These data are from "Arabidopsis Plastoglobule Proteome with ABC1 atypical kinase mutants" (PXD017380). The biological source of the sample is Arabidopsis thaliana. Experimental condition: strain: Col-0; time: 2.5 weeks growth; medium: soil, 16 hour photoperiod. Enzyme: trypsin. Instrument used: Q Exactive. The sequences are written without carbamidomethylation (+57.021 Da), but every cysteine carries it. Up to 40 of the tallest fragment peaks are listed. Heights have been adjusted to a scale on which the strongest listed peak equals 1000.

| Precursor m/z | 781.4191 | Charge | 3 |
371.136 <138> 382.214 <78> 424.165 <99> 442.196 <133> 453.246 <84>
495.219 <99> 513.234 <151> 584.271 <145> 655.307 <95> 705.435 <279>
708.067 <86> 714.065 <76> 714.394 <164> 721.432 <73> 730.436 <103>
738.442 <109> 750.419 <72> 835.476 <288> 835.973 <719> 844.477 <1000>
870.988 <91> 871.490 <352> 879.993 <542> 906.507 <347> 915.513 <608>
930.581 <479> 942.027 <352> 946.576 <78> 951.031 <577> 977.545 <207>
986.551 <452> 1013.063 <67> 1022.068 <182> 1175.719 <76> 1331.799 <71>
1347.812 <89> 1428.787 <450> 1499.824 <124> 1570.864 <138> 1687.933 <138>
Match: DSPAAAAAP(+15.99)DGATATKPKPPPIGPK (very low, 20%) / DSPAAAAAPDGATATKP(+15.99)KPPPIGPK (very low, 10%) / other (moderate, 70%)
Too few site-determining ions to place the modification firmly.
Measured neutral mass: 2341.235 Da
Peak assignments, assuming the first: 442.196 (b(5)) | 453.246 (internal-PAAAAA) | 495.219 (b(6)-H2O) | 513.234 (b(6)) | 584.271 (b(7)) | 655.307 (b(8)) | 705.435 (y(7)) | 714.065 (y(23) 3+) | 714.394 (y(23) 3+ isotope) | 721.432 (y(15)-H2O 2+) | 730.436 (y(15) 2+) | 835.476 (y(17)-H2O 2+) | 844.477 (y(17) 2+) | 870.988 (y(18)-H2O 2+) | 871.490 (y(18)-NH3 2+) | 879.993 (y(18) 2+) | 906.507 (y(19)-H2O 2+) | 915.513 (y(19) 2+) | 930.581 (y(9)) | 942.027 (y(20)-H2O 2+) | 951.031 (y(20) 2+) | 977.545 (y(21)-H2O 2+) | 986.551 (y(21) 2+) | 1013.063 (y(22)-H2O 2+) | 1022.068 (y(22) 2+) | 1331.799 (y(13)) | 1687.933 (y(17))